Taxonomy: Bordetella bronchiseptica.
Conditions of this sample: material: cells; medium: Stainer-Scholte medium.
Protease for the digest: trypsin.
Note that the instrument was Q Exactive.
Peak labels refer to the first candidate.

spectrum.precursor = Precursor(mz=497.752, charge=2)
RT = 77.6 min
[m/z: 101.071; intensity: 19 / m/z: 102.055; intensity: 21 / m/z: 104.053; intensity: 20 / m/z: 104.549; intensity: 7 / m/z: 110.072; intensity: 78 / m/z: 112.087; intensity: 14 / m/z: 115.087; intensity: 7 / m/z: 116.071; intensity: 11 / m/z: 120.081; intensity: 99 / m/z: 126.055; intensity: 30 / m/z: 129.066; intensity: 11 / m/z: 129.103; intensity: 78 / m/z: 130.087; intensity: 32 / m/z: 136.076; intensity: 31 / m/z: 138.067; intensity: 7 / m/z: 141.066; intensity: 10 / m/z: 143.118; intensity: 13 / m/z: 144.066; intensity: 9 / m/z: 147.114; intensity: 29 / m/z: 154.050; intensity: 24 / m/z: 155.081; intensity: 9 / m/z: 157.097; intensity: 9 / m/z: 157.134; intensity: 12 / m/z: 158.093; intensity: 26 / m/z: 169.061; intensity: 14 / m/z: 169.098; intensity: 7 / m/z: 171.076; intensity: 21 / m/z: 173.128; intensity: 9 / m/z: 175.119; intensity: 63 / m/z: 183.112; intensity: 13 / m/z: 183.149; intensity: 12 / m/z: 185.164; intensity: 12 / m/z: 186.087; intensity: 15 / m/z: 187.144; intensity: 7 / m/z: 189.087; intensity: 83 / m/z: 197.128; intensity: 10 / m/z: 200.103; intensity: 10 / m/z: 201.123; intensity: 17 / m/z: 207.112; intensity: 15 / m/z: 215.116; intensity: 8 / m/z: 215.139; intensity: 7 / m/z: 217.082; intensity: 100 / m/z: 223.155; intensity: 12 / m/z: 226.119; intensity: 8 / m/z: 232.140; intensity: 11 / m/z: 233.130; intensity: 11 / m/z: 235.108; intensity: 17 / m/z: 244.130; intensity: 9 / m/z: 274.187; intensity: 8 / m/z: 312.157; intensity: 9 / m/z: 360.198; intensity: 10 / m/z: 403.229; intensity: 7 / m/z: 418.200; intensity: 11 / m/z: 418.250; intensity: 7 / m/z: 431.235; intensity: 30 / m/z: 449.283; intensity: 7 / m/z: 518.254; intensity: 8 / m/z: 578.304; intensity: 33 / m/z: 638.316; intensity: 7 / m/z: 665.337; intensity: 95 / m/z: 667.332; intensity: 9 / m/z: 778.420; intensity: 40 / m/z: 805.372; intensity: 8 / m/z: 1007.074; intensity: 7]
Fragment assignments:
175.119,y1
232.140,y2
360.198,y3
431.235,y4
578.304,y5
665.337,y6
778.420,y7
217.082,b2
158.093,y1-NH3
215.116,y2-NH3
312.157,b3-H2O
189.087,a2
173.128,IS-CO internal
183.112,IS-H2O internal
186.087,QG internal
200.103,AQ internal
201.123,IS internal
207.112,SF-CO internal
235.108,SF internal
101.071,imm(Q)
102.055,imm(E)
112.087,imm(R-NH3)
120.081,imm(F)
Best hit: SEISFAQGR (prob. 99%)
Elemental formula: C42H67N13O15 | Calculated mass: 993.4880 Da | Matched intensity: 54% | Source protein: Molybdopterin-binding domain of aldehyde dehydrogenase protein (L490_0461, A0ABR4R7Q4) | Species: Bordetella bronchiseptica | Measured neutral mass: 993.489 Da